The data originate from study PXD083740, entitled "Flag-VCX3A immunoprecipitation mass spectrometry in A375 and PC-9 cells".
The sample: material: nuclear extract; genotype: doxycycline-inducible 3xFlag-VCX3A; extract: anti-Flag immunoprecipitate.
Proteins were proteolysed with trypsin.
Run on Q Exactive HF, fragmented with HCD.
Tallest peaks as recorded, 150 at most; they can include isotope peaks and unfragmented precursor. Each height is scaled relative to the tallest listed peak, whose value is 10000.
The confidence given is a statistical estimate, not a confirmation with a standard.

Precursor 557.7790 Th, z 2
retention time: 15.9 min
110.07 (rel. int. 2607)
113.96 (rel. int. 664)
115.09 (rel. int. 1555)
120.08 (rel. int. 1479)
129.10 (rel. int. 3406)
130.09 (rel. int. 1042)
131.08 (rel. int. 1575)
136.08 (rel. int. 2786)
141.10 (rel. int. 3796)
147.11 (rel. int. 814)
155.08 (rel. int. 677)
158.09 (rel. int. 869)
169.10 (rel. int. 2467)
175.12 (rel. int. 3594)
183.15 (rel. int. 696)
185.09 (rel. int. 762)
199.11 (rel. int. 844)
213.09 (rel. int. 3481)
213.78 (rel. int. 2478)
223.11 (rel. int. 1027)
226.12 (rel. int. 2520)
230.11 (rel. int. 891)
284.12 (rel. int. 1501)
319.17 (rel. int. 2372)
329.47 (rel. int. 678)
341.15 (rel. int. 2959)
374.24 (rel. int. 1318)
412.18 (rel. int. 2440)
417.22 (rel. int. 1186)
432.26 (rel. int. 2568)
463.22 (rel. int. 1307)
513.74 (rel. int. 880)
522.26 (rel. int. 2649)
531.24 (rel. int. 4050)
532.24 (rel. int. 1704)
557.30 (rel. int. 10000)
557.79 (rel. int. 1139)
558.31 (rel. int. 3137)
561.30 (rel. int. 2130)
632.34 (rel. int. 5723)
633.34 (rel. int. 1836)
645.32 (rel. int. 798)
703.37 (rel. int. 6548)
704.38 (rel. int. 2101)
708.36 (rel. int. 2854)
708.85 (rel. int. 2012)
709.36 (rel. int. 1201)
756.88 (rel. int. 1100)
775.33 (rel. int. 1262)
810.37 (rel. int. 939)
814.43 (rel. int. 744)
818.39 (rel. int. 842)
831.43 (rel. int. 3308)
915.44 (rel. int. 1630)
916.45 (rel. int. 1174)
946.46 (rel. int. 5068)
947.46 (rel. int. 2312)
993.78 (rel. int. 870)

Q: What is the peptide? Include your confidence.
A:
#1 APDQAAEIGSR (prob. 0.99)

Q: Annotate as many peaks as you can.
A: 141.10 (a2), 158.09 (y1-NH3), 169.10 (b2), 175.12 (y1), 185.09 (int. PD-CO), 213.09 (int. PD), 284.12 (b3), 319.17 (y3), 341.15 (int. PDQ), 412.18 (b4), 432.26 (y4), 513.74 (y10-NH3++), 522.26 (y10++), 561.30 (y5), 632.34 (y6), 633.34 (y6 isotope), 703.37 (y7), 704.38 (y7 isotope), 831.43 (y8), 946.46 (y9), 947.46 (y9 isotope)

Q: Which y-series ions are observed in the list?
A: y1, y3, y4, y5, y6, y7, y8, y9 and y10.

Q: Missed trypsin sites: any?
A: Zero.

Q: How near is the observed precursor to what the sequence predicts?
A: The computed m/z is 557.7780; the error is therefore +1.8 ppm.